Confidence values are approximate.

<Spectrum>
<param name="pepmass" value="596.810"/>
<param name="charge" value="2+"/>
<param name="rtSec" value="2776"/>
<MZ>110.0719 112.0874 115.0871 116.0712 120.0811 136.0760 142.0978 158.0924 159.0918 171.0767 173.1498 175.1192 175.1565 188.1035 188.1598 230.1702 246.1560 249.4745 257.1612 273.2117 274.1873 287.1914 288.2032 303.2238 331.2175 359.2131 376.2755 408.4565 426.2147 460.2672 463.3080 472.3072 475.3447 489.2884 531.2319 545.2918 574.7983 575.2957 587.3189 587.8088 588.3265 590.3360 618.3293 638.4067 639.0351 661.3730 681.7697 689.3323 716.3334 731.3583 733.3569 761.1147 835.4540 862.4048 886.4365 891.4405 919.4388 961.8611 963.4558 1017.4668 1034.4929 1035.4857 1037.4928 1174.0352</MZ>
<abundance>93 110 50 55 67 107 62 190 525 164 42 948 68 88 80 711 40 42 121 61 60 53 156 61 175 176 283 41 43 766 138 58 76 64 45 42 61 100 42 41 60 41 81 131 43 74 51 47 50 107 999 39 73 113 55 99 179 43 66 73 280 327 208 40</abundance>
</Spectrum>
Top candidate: (tmt)-TGTEDWVR 0.99
Formula: C49[13C]4H82N13[15N]O17; Monoisotopic mass: 1191.6087 Da; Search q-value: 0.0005; Taxon: Equus caballus
Annotation: 112.0874 -> R-NH3 immonium, 158.0924 -> y1-NH3, 159.0918 -> W immonium, 175.1192 -> y1, 230.1702 -> cleaved tag, 257.1612 -> y2-NH3, 274.1873 -> y2, 303.2238 -> a1, 331.2175 -> b1, 460.2672 -> y3, 489.2884 -> b3, 575.2957 -> y4, 587.8088 -> precursor-H2O++, 590.3360 -> a4, 618.3293 -> b4, 733.3569 -> b5, 862.4048 -> y7, 891.4405 -> a6, 919.4388 -> b6

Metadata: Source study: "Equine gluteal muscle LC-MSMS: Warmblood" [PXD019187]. The sample was obtained from Equus caballus. Recorded for this sample: strain: Warmblood; material: gluteus medius muscle; mixed groups: myofibrillar myopathy and control horses in one TMT10 set; extract: RIPA buffer protein extract, tryptic peptides. The proteins were cleaved with trypsin. MS instrument: Q Exactive HF.